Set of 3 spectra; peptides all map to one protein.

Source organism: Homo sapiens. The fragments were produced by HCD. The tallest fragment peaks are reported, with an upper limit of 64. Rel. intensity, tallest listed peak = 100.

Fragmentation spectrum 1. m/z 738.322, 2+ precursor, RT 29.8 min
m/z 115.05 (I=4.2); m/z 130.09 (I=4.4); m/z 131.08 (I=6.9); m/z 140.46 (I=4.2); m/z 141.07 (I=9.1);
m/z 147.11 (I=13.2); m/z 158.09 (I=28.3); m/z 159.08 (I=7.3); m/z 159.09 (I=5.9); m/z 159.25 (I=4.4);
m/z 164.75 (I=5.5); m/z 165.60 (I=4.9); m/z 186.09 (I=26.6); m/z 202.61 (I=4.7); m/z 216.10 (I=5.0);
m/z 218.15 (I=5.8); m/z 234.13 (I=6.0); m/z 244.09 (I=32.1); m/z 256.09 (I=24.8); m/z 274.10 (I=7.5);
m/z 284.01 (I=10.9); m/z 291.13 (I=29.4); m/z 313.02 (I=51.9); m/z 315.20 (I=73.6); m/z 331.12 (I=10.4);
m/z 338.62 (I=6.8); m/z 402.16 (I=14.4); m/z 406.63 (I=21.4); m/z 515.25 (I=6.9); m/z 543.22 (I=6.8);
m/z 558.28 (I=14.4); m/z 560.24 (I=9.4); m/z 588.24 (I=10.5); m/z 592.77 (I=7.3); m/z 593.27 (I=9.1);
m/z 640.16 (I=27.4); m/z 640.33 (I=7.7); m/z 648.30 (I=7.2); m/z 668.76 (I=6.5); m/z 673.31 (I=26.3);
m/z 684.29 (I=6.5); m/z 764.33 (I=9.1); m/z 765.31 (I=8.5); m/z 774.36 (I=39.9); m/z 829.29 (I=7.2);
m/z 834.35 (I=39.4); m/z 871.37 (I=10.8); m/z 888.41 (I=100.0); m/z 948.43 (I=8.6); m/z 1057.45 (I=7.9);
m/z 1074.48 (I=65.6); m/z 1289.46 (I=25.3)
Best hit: ASDQWNTDNEPAK
Estimated confidence: 0.99
Competing matches: none in contention
Peak identities:
y(8) 888.41
y(3) 315.20
y(9) 1074.48
y(7) 774.36
int. DQ 244.09
y(6) 673.31
b(3)-H2O 256.09
b(4) 402.16
y(5) 558.28
y(1) 147.11
y(8)-NH3 871.37
b(5) 588.24
int. SDQ 331.12
a(5) 560.24
y(10)-NH3^2 593.27
b(2)-H2O 141.07
y(9)-NH3 1057.45
b(3) 274.10
b(2) 159.08
y(10)-H2O^2 592.77
a(2) 131.08
immonium W 159.09
y(2) 218.15
int. NT 216.10
y(1)-NH3 130.09

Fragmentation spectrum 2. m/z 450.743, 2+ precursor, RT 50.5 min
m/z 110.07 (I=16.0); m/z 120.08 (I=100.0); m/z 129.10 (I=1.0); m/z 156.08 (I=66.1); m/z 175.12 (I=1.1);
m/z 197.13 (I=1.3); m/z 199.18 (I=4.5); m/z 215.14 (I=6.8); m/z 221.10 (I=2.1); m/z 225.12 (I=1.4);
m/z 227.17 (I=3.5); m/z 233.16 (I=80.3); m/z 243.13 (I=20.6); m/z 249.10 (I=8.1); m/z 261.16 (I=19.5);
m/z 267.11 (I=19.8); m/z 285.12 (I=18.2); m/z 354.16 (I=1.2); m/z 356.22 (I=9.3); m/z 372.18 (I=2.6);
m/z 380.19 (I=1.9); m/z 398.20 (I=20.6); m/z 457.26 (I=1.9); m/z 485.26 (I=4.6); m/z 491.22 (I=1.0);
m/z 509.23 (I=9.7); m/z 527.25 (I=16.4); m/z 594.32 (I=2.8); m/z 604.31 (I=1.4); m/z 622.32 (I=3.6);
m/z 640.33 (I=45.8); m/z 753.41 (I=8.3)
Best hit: FLLELEH
Estimated confidence: 0.99
Competing matches: none in contention
Peak identities:
immonium F 120.08
a(2) 233.16
y(1) 156.08
y(5) 640.33
y(3) 398.20
int. LE 243.13
y(2)-H2O 267.11
b(2) 261.16
y(2) 285.12
y(4) 527.25
immonium H 110.07
y(4)-H2O 509.23
int. LLE 356.22
y(6) 753.41
int. LE-CO 215.14
int. LELE 485.26
int. LL-CO 199.18
y(5)-H2O 622.32
int. LL 227.17
int. ELE 372.18
y(3)-H2O 380.19
int. LE-H2O 225.12
int. ELE-H2O 354.16

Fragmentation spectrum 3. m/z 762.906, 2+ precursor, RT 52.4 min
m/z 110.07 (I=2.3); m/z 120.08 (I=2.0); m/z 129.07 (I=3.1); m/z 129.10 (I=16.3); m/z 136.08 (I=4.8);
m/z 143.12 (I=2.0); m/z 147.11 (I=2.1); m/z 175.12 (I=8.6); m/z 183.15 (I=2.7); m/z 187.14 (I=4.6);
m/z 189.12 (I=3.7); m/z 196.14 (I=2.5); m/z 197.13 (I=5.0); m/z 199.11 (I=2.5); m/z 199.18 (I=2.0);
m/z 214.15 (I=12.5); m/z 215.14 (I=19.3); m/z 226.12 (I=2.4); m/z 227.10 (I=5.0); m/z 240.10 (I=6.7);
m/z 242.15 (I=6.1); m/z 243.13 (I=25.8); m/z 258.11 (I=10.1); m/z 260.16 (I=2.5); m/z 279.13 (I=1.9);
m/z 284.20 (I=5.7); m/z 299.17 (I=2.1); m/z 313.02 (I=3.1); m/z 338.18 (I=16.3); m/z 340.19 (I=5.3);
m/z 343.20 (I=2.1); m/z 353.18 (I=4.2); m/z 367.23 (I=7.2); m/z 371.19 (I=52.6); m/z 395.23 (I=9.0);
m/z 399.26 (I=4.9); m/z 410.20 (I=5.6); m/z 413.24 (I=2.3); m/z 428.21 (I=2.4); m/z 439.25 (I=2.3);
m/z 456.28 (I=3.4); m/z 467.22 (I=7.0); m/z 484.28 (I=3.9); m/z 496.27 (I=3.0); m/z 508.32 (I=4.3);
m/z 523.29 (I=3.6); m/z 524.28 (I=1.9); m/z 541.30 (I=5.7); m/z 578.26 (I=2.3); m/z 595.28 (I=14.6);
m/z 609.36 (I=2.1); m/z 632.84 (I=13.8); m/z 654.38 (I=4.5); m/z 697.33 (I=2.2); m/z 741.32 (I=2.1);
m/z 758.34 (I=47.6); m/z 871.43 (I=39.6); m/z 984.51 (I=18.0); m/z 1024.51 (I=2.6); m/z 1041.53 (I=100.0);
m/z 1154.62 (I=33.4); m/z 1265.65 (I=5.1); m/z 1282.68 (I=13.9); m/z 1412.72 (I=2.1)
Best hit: IEQIGLLYQEYR
Estimated confidence: 0.99
Competing matches: none in contention
Peak identities:
y(8) 1041.53
b(3) 371.19
y(5) 758.34
y(6) 871.43
y(9) 1154.62
b(2) 243.13
a(2) 215.14
y(7) 984.51
y(2) 338.18
y(4) 595.28
y(10) 1282.68
y(10)-H2O^2 632.84
int. QI-CO 214.15
int. EQ 258.11
y(1) 175.12
y(3) 467.22
int. EQ-H2O 240.10
int. QI 242.15
int. IGL 284.20
b(5) 541.30
y(10)-NH3 1265.65
immonium Y 136.08
b(6) 654.38
b(3)-H2O 353.18
b(4) 484.28
b(5)-H2O 523.29
a(4) 456.28
y(8)-NH3 1024.51
int. EQIG 428.21
y(4)-NH3 578.26
a(3) 343.20
int. QIG 299.17
y(5)-NH3 741.32
b(5)-NH3 524.28

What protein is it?
Ephexin-1 (NGEF, Q8N5V2).

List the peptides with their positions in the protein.
ASDQWNTDNEPAK (17-29), IEQIGLLYQEYR (172-183), FLLELEH (331-337).

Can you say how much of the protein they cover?
Coverage: 32 of 710 residues, 5%.